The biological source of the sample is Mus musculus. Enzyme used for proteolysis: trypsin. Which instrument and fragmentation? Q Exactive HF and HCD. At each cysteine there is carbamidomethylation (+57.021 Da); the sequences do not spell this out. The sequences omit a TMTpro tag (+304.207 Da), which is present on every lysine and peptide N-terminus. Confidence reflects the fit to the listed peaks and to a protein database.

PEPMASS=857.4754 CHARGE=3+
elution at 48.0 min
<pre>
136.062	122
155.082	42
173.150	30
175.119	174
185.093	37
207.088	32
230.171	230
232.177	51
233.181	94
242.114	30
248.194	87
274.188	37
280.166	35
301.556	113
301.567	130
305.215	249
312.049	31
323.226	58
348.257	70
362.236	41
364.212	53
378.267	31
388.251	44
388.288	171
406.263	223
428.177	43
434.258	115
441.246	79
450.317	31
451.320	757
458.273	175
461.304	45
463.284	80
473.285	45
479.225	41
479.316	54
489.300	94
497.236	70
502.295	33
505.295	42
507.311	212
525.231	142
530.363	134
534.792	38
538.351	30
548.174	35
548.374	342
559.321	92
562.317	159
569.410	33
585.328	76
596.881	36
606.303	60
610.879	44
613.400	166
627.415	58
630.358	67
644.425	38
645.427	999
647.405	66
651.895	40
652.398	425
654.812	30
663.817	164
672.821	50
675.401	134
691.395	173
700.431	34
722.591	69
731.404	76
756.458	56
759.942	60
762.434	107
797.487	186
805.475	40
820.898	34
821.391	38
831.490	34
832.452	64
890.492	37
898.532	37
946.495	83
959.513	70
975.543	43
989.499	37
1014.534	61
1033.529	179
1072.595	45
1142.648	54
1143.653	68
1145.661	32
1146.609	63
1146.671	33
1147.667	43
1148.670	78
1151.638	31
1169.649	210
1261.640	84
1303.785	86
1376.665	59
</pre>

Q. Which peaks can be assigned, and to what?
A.
y1 +K	451.320
y2 +P	548.374
y3 +P	645.427
y5 +GE	831.490
y7 +GS	975.543
y8 +P	1072.595
y9 +P	1169.649
y9++	585.328
b1 +T	406.263
b2 +T	507.311
b4 +PS	691.395
b6++ +PK	610.879
y2-H2O	530.363
y3-H2O	627.415
y4-H2O	756.458
y9-H2O	1151.638
b2-H2O	489.300
b7-H3PO4	1303.785
b7-H3PO4++	652.398
a1	378.267
a2	479.316
PGS internal	242.114
PGSGE internal	428.177
PPGSGE internal	525.231
whole tag	305.215

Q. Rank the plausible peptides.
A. TTPSPKT[Phospho]PPGSGEPPK
Confidence: secure
Alternatives: none

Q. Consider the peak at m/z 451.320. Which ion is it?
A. m/z 451.320 corresponds to y1, i.e. the last residue (K), charge 1+.

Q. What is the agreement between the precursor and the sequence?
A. The calculated value is m/z 857.4731, and the resulting error is +2.7 ppm.

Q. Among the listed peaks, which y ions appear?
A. y1, y2, y3, y5, y7, y8 and y9.